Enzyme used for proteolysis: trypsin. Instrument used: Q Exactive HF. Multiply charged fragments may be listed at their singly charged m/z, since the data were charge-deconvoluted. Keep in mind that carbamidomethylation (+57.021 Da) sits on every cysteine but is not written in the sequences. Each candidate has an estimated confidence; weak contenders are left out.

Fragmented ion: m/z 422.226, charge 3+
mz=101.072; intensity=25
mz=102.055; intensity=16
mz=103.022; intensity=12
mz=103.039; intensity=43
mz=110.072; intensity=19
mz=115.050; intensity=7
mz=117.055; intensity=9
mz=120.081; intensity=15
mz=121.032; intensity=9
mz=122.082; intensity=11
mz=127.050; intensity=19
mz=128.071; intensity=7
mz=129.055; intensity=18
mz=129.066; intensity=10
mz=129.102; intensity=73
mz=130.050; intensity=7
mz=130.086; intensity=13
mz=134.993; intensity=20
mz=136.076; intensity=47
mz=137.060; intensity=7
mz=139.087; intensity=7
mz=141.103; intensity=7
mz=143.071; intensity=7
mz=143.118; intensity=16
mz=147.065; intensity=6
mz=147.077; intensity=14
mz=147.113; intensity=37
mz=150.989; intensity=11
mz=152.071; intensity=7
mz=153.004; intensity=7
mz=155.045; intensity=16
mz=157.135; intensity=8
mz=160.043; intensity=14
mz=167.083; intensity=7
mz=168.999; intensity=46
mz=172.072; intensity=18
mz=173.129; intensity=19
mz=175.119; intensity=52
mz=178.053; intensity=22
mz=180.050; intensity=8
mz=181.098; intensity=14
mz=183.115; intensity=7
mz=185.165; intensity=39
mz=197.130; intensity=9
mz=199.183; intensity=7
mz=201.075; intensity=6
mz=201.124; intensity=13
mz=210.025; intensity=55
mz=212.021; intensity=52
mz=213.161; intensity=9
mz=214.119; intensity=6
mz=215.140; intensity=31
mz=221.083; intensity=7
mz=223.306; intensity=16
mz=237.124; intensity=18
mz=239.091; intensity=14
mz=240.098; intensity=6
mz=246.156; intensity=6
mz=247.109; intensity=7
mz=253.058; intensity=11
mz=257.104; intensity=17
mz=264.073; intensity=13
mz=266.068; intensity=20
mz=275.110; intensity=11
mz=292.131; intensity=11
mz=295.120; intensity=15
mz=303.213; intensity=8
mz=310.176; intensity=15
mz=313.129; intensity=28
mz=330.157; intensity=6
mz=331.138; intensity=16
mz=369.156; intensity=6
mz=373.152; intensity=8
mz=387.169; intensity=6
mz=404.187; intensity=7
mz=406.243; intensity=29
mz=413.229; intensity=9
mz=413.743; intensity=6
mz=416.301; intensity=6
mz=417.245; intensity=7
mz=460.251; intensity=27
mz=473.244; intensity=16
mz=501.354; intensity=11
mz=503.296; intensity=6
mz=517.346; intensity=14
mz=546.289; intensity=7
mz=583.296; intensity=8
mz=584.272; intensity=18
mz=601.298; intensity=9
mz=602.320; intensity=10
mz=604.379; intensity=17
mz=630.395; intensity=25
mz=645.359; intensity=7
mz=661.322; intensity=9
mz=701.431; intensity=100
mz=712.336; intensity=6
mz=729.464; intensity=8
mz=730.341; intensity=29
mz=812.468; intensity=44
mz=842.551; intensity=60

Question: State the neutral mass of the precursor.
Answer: In daltons, 1263.656, from (m/z − 1.00728) × 3.

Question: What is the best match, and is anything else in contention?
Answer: GNTYQPSTLKR
Conf.: near certain, 99%

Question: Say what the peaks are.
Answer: 101.072 (imm(Q)), 136.076 (imm(Y)), 155.045 (b2-NH3), 172.072 (b2), 175.119 (y1), 303.213 (y2), 406.243 (y7-H2O++), 416.301 (y3), 517.346 (y4), 604.379 (y5), 701.431 (y6), 812.468 (y7-NH3)